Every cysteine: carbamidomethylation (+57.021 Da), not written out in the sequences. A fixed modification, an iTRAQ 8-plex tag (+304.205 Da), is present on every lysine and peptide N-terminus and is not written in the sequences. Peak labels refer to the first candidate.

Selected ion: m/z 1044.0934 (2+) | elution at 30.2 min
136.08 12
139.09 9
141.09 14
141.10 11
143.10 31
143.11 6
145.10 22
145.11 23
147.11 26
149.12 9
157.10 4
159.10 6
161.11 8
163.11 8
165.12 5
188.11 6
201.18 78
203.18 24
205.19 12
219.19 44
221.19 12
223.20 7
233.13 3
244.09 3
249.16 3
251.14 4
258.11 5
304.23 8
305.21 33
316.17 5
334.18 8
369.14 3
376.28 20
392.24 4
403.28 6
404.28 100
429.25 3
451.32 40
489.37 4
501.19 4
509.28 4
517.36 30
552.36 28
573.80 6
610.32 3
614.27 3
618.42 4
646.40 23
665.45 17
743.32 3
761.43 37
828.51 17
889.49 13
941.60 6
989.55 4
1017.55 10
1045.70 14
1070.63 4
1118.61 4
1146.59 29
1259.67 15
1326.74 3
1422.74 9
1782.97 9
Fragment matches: [(451.32, "y1 +K"), (552.36, "y2 +T"), (665.45, "y3 +L"), (828.51, "y4 +Y"), (941.60, "y5 +I"), (1070.63, "y6 +E"), (1326.74, "y8 +QQ"), (404.28, "b1 +V"), (517.36, "b2 +L"), (646.40, "b3 +E"), (761.43, "b4 +D"), (889.49, "b5 +Q"), (1017.55, "b6 +Q"), (1146.59, "b7 +E"), (1259.67, "b8 +I"), (1422.74, "b9 +Y"), (376.28, "a1"), (489.37, "a2"), (618.42, "a3"), (989.55, "a6"), (244.09, "internal-DQ"), (258.11, "internal-QE"), (501.19, "internal-EDQQ"), (136.08, "Imm-Y"), (305.21, "tag ion")]
Potential peptides:
1. VLEDQQEIYLTK [0.99]
Modifications: only the fixed ones; Formula: C80[13C]14H155N21[15N]2O29; Intensity explained: 51%; Bond coverage: 11 of 11; Taxon: Microcystis aeruginosa; Precursor neutral mass: 2086.172 Da; Residues whose order the peaks leave open: none

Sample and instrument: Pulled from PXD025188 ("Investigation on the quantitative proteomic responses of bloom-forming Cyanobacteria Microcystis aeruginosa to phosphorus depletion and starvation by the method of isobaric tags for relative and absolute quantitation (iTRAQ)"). The sample was taken from Microcystis aeruginosa. Sample details: strain: FACHB-905; material: cells; medium: BG-11 with varied phosphorus; time: 7 days; mixed conditions: phosphorus 5.4 mg/L (2 replicates), 0.054 mg/L (3 replicates), 0 mg/L (3 replicates); fraction: SCX fraction 5. Protein cleavage by trypsin. Instrument = Q Exactive HF; fragmentation = HCD.